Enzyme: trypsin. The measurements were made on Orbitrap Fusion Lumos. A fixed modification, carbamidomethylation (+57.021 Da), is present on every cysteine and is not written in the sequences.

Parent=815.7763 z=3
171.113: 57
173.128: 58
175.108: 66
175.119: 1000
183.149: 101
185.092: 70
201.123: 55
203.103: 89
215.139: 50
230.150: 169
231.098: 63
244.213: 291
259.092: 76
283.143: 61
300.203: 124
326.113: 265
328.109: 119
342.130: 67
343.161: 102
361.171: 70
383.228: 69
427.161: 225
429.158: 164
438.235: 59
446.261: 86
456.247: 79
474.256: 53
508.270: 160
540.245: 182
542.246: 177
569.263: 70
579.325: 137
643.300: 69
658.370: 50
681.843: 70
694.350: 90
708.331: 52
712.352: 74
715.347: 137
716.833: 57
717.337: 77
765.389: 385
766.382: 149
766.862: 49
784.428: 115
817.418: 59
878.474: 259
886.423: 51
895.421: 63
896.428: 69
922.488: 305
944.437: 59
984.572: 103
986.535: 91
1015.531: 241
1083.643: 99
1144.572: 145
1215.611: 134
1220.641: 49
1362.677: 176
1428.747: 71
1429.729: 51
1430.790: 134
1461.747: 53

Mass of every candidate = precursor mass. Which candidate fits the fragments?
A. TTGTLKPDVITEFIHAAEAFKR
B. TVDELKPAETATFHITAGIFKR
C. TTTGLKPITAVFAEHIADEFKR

Best fit: C

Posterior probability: 0.99
What each peak is:
* 175.119 = y1+
* 579.325 = y4+
* 694.350 = y5+
* 765.389 = y6+
* 878.474 = y7+
* 1015.531 = y8+
* 508.270 = y8++
* 1144.572 = y9+
* 1215.611 = y10+
* 1362.677 = y11+
* 681.843 = y11++
* 1461.747 = y12+
* 817.418 = y14++
* 922.488 = y16++
* 986.535 = y17++
* 203.103 = b2+
* 361.171 = b4+
* 474.256 = b5+
* 984.572 = b10+
* 1083.643 = b11+
* 1430.790 = b14+
* 784.428 = b15++
* 185.092 = b2-H2O+
* 343.161 = b4-H2O+
* 456.247 = b5-H2O+
* 175.108 = a2+
* 446.261 = a5+
* 171.113 = internal GL
* 215.139 = internal IT
* 383.228 = internal PITA